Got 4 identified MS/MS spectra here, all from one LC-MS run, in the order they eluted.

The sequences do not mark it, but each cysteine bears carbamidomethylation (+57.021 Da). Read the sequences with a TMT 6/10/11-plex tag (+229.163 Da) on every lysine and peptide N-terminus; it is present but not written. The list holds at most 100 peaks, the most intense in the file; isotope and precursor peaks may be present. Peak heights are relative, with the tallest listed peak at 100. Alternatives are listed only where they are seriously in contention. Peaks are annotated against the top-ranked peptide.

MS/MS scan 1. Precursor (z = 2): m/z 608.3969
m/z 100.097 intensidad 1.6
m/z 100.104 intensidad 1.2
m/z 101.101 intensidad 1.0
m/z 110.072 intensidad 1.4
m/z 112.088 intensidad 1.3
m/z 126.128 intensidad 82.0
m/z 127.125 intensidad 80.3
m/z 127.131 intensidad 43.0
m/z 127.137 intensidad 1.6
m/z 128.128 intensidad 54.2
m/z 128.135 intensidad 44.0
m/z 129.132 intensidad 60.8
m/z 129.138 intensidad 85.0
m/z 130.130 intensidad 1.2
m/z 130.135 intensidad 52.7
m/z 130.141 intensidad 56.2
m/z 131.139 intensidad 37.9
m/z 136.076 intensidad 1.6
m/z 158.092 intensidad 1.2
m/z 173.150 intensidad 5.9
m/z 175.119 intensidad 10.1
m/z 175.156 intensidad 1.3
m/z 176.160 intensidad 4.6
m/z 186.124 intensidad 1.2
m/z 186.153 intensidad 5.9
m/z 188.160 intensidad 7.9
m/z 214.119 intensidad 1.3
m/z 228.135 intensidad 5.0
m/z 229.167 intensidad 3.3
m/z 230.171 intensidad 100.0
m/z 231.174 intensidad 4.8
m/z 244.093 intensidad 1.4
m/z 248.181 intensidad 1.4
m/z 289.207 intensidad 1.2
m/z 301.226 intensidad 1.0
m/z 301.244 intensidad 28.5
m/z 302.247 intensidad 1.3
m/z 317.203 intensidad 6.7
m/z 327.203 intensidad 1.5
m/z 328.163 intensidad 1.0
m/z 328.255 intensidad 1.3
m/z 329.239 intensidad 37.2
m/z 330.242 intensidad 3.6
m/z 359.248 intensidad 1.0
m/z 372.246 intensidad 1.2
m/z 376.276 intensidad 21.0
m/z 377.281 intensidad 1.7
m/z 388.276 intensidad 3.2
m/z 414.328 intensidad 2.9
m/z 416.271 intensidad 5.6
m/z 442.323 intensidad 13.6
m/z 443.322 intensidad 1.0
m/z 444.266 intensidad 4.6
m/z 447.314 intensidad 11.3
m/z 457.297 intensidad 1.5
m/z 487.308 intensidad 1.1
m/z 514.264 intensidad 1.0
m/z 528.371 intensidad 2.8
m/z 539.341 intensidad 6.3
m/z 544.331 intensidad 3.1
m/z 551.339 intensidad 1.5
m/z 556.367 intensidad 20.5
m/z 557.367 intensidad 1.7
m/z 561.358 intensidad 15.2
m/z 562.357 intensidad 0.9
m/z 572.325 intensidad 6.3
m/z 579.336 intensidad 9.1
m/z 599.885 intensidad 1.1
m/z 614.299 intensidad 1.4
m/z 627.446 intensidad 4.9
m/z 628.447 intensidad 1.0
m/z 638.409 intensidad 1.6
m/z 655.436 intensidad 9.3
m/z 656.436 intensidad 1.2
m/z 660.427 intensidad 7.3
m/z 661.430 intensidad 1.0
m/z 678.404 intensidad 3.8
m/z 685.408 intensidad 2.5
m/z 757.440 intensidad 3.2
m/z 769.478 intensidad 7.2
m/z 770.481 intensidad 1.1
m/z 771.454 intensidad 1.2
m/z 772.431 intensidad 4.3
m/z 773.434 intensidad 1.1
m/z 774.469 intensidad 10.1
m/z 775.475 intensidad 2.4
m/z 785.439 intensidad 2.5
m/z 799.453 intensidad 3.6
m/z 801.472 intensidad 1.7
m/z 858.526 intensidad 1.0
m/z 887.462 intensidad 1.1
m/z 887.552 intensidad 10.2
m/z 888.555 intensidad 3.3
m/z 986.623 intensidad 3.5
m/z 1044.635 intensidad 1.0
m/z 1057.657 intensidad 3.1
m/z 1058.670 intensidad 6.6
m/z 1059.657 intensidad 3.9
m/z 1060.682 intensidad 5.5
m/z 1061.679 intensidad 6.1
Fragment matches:
376.28  y1+
447.31  y2+
561.36  y3+
660.43  y4+
774.47  y5+
887.55  y6+
329.24  b1+
442.32  b2+
556.37  b3+
655.44  b4+
769.48  b5+
359.25  y1-NH3+
544.33  y3-NH3+
757.44  y5-NH3+
539.34  b3-NH3+
638.41  b4-NH3+
301.24  a1+
414.33  a2+
528.37  a3+
599.89  precursor-NH3++
186.12  int(NV-CO)
214.12  int(NV)
228.14  int(IN)
327.20  int(INV)
328.16  int(NVN)
230.17  tag ion
126.13  tag reporter
127.13  tag reporter
127.13  tag reporter
127.14  tag reporter
128.13  tag reporter
128.14  tag reporter
129.13  tag reporter
129.14  tag reporter
130.13  tag reporter
130.14  tag reporter
130.14  tag reporter
131.14  tag reporter
231.17  tag ion isotope
302.25  a1+ isotope
330.24  b1+ isotope
377.28  y1+ isotope
443.32  b2+ isotope
557.37  b3+ isotope
562.36  y3+ isotope
656.44  b4+ isotope
661.43  y4+ isotope
770.48  b5+ isotope
775.48  y5+ isotope
888.56  y6+ isotope
Leading candidate: VINVNAK [secure]

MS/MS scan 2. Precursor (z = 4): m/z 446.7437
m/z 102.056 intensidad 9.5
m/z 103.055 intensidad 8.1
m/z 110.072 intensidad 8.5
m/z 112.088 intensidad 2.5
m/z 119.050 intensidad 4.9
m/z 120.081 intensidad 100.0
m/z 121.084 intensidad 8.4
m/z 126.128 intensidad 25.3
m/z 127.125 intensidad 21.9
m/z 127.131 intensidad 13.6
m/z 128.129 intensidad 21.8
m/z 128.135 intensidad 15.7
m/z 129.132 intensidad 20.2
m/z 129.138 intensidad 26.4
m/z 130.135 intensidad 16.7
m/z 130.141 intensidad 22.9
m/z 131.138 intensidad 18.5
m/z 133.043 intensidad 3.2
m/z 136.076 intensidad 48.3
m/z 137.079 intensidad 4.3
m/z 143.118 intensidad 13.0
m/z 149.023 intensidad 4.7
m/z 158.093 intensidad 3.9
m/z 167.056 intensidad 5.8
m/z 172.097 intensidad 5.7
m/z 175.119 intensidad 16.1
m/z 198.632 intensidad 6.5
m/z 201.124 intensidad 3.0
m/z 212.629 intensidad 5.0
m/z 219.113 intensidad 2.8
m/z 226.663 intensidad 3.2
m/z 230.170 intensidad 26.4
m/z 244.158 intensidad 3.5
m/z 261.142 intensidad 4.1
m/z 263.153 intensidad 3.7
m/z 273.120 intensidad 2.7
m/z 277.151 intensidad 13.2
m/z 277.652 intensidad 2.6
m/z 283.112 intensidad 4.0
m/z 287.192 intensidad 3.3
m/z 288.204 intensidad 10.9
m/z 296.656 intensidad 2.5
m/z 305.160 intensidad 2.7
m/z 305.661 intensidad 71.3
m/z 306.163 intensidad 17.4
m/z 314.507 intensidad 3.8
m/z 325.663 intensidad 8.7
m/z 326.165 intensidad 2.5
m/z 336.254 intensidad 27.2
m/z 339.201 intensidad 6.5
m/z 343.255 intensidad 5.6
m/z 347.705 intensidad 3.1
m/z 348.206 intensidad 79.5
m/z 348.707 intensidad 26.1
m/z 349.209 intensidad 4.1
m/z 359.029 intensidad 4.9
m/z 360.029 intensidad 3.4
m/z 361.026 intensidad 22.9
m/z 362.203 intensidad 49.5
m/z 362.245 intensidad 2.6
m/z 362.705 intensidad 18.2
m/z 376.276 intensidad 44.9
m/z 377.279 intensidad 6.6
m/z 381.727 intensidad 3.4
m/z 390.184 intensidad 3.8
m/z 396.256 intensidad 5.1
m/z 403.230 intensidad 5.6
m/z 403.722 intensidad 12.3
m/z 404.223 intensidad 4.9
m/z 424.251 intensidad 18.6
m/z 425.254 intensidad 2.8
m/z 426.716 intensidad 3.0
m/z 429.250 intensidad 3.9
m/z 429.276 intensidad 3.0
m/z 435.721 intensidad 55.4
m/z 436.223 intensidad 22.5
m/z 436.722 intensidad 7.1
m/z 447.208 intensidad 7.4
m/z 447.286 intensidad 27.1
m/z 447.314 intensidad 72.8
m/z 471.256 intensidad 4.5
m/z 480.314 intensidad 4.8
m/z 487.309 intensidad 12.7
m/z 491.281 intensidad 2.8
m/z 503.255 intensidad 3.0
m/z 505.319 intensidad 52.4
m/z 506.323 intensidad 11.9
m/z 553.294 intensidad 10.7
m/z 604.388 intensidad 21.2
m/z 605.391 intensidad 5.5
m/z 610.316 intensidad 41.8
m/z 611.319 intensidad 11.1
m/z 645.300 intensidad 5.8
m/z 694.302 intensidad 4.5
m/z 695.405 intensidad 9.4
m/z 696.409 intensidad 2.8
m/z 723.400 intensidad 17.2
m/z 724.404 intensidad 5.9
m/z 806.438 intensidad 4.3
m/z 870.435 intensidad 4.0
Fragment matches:
376.28  y1+
505.32  y2+
604.39  y3+
287.19  b1+
424.25  b2+
212.63  b2++
553.29  b3+
277.15  b3++
610.32  b4+
305.66  b4++
723.40  b5+
362.20  b5++
870.44  b6+
435.72  b6++
487.31  y2-H2O+
244.16  y2-H2O++
296.66  b4-H2O++
806.44  b6-CH4SO+
426.72  b6-H2O++
396.26  a2+
695.41  a5+
102.06  immonium E
110.07  immonium H
120.08  immonium F
136.08  immonium Y
230.17  tag ion
126.13  tag reporter
127.13  tag reporter
127.13  tag reporter
128.13  tag reporter
128.14  tag reporter
129.13  tag reporter
129.14  tag reporter
130.14  tag reporter
130.14  tag reporter
131.14  tag reporter
121.08  immonium F isotope
137.08  immonium Y isotope
277.65  b3++ isotope
306.16  b4++ isotope
362.71  b5++ isotope
377.28  y1+ isotope
425.25  b2+ isotope
436.22  b6++ isotope
436.72  b6++ 2nd isotope
506.32  y2+ isotope
605.39  y3+ isotope
611.32  b4+ isotope
696.41  a5+ isotope
724.40  b5+ isotope
Leading candidate: GHEGIM[Oxidation]YFVEK [secure]

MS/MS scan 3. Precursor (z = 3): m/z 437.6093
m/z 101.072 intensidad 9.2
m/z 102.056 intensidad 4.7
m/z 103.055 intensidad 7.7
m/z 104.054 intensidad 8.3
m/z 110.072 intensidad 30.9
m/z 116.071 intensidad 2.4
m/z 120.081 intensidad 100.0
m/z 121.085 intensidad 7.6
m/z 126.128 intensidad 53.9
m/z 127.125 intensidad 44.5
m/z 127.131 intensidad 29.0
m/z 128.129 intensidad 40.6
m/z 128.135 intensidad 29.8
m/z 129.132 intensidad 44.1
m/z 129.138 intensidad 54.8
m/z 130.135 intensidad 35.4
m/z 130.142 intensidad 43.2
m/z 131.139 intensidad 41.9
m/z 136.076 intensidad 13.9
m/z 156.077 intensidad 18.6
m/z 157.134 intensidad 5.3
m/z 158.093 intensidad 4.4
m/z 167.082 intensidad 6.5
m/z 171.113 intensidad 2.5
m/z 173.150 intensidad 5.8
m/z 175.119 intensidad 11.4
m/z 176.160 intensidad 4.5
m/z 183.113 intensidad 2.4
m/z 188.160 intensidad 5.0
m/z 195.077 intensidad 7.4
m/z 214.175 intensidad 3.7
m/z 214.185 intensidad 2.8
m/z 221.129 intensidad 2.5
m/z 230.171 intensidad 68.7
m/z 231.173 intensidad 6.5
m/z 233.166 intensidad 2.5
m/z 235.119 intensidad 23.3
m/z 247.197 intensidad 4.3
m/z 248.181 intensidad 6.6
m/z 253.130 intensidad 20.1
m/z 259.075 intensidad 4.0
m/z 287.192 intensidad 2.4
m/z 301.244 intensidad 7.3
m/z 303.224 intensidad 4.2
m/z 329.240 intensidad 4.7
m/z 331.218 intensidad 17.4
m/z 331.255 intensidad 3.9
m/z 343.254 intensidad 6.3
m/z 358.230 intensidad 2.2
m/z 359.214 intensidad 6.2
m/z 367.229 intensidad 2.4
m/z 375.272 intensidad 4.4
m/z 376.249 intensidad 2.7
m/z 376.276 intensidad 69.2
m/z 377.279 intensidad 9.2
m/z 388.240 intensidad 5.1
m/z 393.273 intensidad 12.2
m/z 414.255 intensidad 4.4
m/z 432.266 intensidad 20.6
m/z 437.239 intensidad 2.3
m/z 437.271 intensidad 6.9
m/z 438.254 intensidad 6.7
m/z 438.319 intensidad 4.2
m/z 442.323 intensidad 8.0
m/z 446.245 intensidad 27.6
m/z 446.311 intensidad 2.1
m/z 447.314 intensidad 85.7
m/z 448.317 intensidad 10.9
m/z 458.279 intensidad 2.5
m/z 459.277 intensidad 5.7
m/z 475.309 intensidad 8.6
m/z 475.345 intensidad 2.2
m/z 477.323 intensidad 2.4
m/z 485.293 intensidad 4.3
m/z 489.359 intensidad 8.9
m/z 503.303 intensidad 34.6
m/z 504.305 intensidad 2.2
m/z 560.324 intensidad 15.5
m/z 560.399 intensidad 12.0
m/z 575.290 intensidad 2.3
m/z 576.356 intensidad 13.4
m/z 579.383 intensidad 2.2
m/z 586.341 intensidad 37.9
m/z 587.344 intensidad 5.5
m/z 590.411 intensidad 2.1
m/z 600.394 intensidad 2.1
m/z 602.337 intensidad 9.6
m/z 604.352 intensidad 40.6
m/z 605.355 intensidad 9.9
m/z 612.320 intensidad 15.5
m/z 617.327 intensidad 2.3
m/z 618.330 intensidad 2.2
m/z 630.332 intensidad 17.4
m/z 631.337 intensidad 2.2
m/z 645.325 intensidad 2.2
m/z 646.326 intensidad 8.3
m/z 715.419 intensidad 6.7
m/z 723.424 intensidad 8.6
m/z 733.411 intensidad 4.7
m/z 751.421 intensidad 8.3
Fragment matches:
376.28  y1+
447.31  y2+
560.40  y3+
331.22  b1+
432.27  b2+
503.30  b3+
604.35  b4+
751.42  b5+
414.26  b2-H2O+
485.29  b3-H2O+
586.34  b4-H2O+
733.41  b5-H2O+
303.22  a1+
475.31  a3+
576.36  a4+
723.42  a5+
120.08  immonium F
230.17  tag ion
126.13  tag reporter
127.13  tag reporter
127.13  tag reporter
128.13  tag reporter
128.14  tag reporter
129.13  tag reporter
129.14  tag reporter
130.14  tag reporter
130.14  tag reporter
131.14  tag reporter
121.09  immonium F isotope
231.17  tag ion isotope
377.28  y1+ isotope
448.32  y2+ isotope
504.31  b3+ isotope
587.34  b4-H2O+ isotope
605.36  b4+ isotope
Leading candidate: TTATFIAK [secure]

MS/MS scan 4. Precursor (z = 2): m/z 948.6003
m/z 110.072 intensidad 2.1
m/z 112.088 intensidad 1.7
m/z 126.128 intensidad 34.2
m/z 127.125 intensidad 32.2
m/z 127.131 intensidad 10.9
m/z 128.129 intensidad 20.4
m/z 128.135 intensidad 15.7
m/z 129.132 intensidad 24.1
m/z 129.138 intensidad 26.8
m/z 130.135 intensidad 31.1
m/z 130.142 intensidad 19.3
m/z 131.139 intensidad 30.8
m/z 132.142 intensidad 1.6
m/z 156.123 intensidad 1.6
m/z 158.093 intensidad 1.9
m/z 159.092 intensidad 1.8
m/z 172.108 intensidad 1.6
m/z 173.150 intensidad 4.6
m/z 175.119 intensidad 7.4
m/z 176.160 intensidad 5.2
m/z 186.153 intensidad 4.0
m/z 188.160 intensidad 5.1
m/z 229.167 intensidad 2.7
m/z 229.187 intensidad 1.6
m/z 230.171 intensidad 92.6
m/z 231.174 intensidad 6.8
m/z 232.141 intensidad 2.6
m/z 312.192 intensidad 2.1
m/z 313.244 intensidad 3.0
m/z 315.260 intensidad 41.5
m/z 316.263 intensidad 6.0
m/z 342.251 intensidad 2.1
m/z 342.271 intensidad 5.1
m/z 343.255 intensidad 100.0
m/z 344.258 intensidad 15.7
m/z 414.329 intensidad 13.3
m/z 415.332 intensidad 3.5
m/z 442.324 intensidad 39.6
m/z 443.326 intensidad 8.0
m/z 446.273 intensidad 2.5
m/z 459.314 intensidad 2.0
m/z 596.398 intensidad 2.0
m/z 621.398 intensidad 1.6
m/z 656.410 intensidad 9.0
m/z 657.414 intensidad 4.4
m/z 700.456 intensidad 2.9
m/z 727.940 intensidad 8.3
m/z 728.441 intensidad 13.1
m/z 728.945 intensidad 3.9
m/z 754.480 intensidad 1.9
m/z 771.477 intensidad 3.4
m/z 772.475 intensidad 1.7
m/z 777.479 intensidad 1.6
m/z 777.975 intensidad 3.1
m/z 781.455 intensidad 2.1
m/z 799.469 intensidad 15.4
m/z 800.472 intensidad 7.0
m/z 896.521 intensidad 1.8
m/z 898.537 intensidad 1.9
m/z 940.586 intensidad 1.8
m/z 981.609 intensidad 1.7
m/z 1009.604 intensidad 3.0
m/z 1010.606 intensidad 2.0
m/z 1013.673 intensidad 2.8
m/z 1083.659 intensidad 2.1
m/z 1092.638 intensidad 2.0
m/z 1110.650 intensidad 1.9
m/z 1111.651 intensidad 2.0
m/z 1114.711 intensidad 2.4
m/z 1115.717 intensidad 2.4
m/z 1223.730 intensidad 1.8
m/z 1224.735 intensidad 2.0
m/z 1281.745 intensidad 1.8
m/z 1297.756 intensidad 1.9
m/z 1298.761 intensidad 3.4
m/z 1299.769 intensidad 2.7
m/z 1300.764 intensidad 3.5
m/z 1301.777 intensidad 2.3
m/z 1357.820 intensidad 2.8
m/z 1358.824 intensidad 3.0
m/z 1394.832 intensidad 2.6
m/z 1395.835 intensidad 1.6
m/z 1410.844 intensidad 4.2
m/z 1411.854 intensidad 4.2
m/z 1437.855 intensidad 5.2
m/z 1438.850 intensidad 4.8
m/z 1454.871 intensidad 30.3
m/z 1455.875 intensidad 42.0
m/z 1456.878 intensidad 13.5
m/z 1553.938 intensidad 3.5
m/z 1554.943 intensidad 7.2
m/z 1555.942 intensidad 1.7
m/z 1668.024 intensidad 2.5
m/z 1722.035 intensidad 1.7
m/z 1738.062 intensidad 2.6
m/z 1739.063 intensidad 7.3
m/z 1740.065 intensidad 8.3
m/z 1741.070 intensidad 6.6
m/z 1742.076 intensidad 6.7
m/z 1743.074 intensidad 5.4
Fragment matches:
175.12  y1+
232.14  y2+
446.27  y4+
656.41  y6+
1013.67  y7+
1114.71  y8+
1357.82  y10+
1454.87  y11+
727.94  y11++
1553.94  y12+
777.48  y12++
343.26  b1+
442.32  b2+
596.40  b4+
158.09  y1-NH3+
1437.86  y11-NH3+
315.26  a1+
414.33  a2+
312.19  int(PIT)
459.31  int(TK)
799.47  int(PGWTK)
896.52  int(PGWTKP)
112.09  immonium R-NH3
159.09  immonium W
230.17  tag ion
126.13  tag reporter
127.13  tag reporter
127.13  tag reporter
128.13  tag reporter
128.14  tag reporter
129.13  tag reporter
129.14  tag reporter
130.14  tag reporter
130.14  tag reporter
131.14  tag reporter
132.14  tag reporter isotope
231.17  tag ion isotope
316.26  a1+ isotope
344.26  b1+ isotope
415.33  a2+ isotope
443.33  b2+ isotope
657.41  y6+ isotope
728.44  y11++ isotope
728.95  y11++ 2nd isotope
800.47  int(PGWTK) isotope
1115.72  y8+ isotope
1358.82  y10+ isotope
1438.85  y11-NH3+ isotope
1455.88  y11+ isotope
1456.88  y11+ 2nd isotope
Leading candidate: LVPGWTKPITIGR [secure]

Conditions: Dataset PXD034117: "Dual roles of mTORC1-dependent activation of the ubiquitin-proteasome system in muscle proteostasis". The analysed material came from Mus musculus. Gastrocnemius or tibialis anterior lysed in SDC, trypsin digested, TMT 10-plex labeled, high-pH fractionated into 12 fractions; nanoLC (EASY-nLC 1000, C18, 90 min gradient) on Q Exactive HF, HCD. Sample details: material: skeletal muscle. The protein sample was treated with trypsin for digestion. Instrument used: Q Exactive HF.